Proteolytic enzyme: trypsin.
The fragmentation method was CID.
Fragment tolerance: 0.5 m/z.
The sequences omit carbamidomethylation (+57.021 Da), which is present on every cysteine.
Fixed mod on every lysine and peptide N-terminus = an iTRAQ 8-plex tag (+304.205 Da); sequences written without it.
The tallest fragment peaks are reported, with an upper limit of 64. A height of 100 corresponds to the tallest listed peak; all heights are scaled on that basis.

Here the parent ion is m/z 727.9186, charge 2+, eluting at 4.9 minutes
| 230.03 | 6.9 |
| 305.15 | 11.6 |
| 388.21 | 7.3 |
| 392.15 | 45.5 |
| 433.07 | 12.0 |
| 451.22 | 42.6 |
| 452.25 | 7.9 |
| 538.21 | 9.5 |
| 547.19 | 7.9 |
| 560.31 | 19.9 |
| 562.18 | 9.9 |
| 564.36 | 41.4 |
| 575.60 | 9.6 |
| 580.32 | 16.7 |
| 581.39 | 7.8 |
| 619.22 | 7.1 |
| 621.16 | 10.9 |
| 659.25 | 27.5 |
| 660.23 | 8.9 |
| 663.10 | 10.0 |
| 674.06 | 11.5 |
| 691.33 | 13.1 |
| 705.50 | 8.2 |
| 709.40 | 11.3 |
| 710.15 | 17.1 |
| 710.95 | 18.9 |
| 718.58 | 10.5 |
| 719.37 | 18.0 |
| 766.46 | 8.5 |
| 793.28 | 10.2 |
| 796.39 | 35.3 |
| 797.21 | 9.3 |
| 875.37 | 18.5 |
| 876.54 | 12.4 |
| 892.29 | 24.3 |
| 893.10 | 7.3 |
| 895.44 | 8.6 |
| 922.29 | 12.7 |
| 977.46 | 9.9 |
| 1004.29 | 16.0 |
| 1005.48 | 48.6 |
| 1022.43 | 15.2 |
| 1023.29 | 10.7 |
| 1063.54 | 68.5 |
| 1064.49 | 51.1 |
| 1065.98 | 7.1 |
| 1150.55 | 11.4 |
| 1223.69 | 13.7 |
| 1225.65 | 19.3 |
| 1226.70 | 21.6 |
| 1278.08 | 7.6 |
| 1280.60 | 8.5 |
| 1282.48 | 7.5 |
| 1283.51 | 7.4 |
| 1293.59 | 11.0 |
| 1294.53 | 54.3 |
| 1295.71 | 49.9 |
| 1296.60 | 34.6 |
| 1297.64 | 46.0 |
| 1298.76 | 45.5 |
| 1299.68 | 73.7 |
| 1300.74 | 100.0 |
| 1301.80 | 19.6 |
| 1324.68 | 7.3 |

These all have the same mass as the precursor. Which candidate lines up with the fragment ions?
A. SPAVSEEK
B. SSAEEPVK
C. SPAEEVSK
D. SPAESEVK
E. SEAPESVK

(A)

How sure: very high, 99%
Fragment matches: 392.15 -> b1; 451.22 -> y1; 452.25 -> y1 M+1; 560.31 -> b3; 580.32 -> y2; 581.39 -> y2 M+1; 659.25 -> b4; 660.23 -> b4 M+1; 691.33 -> y3-H2O; 709.40 -> y3; 796.39 -> y4; 797.21 -> y4 M+1; 875.37 -> b6; 876.54 -> b6 M+1; 895.44 -> y5; 1063.54 -> y7; 1064.49 -> y7 M+1